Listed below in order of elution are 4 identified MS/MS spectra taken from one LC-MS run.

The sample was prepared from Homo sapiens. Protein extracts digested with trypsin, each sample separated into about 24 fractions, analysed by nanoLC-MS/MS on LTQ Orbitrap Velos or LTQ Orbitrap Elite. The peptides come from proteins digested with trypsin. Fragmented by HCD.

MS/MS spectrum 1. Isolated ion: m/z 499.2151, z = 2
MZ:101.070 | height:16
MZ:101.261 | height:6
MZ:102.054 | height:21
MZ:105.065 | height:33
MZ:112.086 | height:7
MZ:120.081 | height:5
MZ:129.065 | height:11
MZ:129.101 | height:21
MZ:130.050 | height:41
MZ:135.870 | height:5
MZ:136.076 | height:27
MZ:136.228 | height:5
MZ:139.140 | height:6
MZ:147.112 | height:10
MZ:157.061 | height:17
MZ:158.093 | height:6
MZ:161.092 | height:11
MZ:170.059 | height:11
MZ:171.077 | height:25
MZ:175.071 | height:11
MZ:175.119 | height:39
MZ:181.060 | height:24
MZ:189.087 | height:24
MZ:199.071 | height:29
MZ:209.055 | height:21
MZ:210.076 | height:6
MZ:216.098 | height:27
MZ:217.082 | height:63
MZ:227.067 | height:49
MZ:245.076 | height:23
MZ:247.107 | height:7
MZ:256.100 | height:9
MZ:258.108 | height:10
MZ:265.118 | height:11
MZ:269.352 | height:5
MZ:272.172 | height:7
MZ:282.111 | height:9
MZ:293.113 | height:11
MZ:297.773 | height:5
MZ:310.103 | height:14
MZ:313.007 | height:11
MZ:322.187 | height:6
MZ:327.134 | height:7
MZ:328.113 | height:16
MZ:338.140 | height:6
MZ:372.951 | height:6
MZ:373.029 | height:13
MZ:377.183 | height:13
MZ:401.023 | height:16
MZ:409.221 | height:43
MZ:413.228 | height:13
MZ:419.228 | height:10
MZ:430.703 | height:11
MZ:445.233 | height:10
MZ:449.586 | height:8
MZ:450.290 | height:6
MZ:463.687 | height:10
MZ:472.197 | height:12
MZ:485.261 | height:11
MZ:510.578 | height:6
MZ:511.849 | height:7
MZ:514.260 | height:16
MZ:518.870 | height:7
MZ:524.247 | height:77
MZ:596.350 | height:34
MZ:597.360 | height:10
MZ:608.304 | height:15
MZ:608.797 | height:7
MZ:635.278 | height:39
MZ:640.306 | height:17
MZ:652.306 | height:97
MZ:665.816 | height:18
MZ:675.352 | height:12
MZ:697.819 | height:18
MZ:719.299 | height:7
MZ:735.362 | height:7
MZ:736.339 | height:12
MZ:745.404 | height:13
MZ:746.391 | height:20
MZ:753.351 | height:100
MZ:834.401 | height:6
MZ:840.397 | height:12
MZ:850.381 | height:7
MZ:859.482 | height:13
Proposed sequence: [Acetyl]-DSTQDSFR
Estimated probability: 0.99
Error: +0.8 ppm; Share of listed intensity explained: 49%; Source protein: Mucin-5AC (MUC5AC, P98088); Measured neutral mass: 996.416 Da
Peak annotations: 753.351: y6; 652.306: y5; 524.247: y4; 217.082: a2; 227.067: b2-H2O; 409.221: y3; 130.050: a1; 635.278: y5-NH3; 175.119: y1; 171.077: internal ST-H2O; 189.087: internal ST; 245.076: b2; 328.113: b3-H2O; 101.070: Imm-Q; 377.183: y6^2; 736.339: y6-NH3; 840.397: y7; 161.092: internal ST-CO; 112.086: Imm-R-NH3; 322.187: y2; 158.093: y1-NH3; 120.081: Imm-F

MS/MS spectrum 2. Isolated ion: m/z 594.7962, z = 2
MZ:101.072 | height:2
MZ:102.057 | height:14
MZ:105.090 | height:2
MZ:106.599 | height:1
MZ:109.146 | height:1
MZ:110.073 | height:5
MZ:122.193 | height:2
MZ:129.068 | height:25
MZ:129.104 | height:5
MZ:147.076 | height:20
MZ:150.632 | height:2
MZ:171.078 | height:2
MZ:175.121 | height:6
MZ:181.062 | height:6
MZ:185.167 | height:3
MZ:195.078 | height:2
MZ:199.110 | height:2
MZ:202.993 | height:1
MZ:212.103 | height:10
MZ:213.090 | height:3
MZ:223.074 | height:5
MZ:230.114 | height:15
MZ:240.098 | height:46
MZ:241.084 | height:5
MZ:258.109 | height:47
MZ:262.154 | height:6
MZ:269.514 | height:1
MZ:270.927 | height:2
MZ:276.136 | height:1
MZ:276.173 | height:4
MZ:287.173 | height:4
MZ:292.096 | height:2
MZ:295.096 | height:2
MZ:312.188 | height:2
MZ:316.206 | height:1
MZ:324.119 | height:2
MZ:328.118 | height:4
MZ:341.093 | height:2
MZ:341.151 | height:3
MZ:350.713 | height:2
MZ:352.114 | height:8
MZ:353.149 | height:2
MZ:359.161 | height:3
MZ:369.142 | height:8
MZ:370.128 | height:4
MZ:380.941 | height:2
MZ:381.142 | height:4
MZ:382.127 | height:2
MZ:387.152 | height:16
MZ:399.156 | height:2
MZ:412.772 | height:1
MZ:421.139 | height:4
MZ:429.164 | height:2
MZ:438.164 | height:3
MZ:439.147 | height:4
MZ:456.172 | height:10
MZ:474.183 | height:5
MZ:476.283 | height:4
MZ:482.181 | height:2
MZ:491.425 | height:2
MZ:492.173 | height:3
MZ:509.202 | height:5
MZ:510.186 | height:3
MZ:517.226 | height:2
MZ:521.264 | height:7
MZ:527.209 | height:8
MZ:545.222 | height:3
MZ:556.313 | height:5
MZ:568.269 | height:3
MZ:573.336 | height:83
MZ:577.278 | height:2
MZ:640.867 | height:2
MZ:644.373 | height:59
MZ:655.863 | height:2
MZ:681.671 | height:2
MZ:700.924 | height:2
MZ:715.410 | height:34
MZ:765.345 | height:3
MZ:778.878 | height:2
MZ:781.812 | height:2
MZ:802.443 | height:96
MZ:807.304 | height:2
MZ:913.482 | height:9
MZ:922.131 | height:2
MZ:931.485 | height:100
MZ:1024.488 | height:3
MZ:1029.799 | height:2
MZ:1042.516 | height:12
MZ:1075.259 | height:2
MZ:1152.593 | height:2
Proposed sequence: [Acetyl]-SQESAAPTLSR
Estimated probability: 0.99
Error: -0.3 ppm; Share of listed intensity explained: 75%; Source protein: Mucin-5AC (MUC5AC, P98088); Measured neutral mass: 1187.578 Da
Peak annotations: 931.485: y9; 802.443: y8; 573.336: y5; 644.373: y6; 258.109: b2; 240.098: b2-H2O; 715.410: y7; 387.152: b3; 230.114: a2; 102.057: a1; 1042.516: y10-NH3; 456.172: b4-H2O; 913.482: y9-H2O; 527.209: b5-H2O; 369.142: b3-H2O; 262.154: y2; 175.121: y1; 556.313: y5-NH3; 241.084: b2-NH3; 474.183: b4; 476.283: y4; 287.173: y5^2; 370.128: b3-NH3; 359.161: a3; 545.222: b5; 101.072: Imm-Q; 517.226: a5; 199.110: internal PT

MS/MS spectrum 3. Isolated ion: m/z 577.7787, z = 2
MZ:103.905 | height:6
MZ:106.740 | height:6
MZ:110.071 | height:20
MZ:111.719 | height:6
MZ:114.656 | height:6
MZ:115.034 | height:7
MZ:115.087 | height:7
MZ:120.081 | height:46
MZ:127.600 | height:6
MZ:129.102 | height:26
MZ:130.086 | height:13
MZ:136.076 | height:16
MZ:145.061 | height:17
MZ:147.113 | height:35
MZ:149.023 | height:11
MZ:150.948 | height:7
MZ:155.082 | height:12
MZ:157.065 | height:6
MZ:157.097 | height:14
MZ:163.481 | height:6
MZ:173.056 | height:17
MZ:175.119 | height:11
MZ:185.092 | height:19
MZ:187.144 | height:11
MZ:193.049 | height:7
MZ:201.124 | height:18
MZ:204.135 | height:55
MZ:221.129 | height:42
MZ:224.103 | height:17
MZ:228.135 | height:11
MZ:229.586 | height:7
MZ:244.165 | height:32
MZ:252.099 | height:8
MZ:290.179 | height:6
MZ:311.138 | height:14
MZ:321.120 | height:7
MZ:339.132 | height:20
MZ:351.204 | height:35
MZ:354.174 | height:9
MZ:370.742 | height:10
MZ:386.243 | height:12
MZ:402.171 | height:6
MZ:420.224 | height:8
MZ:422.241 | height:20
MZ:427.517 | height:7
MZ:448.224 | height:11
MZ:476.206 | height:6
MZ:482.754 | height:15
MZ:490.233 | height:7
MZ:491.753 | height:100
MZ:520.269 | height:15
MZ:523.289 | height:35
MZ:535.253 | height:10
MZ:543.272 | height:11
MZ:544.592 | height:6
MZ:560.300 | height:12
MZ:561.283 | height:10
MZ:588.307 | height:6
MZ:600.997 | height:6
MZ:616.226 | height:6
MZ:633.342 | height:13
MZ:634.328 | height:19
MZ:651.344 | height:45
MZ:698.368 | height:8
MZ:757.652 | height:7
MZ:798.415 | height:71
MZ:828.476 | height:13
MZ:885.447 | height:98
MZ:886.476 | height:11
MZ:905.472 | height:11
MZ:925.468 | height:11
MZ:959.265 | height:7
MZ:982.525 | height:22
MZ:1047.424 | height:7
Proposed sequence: N[Deamidated]GPSFQTAFGK
Estimated probability: 0.99
Error: +2.1 ppm; Share of listed intensity explained: 57%; Source protein: Intermembrane lipid transfer protein VPS13C (VPS13C, Q709C8); Measured neutral mass: 1153.543 Da
Peak annotations: 491.753: y9^2; 885.447: y8; 798.415: y7; 204.135: y2; 120.081: Imm-F; 651.344: y6; 523.289: y5; 351.204: y3; 147.113: y1; 129.102: y1-H2O; 422.241: y4; 339.132: b4-H2O; 185.092: internal PS; 145.061: a2; 173.056: b2; 482.754: y9-H2O^2; 520.269: y10^2; 157.097: internal PS-CO; 633.342: y6-H2O; 130.086: y1-NH3; 155.082: internal GP; 252.099: b3-H2O

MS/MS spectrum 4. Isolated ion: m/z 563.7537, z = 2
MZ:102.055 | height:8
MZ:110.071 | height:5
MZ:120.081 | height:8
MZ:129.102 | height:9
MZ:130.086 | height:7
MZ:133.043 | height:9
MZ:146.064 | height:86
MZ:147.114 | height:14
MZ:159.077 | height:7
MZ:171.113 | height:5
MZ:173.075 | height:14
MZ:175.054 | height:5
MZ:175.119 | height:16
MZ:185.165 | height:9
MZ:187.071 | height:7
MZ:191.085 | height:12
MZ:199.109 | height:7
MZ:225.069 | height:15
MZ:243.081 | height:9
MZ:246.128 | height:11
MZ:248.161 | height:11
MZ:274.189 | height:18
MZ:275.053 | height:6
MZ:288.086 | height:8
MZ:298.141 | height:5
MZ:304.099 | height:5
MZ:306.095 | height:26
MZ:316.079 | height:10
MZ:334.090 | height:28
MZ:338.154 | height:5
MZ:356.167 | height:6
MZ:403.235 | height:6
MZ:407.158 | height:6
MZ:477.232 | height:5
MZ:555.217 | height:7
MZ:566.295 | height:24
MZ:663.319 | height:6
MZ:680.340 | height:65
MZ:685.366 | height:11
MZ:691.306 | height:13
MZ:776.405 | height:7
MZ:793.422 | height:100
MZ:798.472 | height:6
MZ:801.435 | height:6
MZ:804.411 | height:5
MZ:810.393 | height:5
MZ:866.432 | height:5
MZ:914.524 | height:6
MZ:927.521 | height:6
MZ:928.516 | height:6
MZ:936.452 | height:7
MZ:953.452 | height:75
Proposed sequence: [Acetyl]-MC[Carbamidomethyl]LNYEVR
Estimated probability: 0.99
Error: -1.6 ppm; Share of listed intensity explained: 63%; Source protein: Mucin-5AC (MUC5AC, P98088); Measured neutral mass: 1125.493 Da
Peak annotations: 793.422: y6; 146.064: a1; 953.452: y7; 680.340: y5; 334.090: b2; 306.095: a2; 566.295: y4; 274.189: y2; 175.119: y1; 316.079: b2-H2O; 133.043: Imm-C(cam); 102.055: Imm-E; 403.235: y3; 663.319: y5-NH3; 407.158: internal NYE; 477.232: y7^2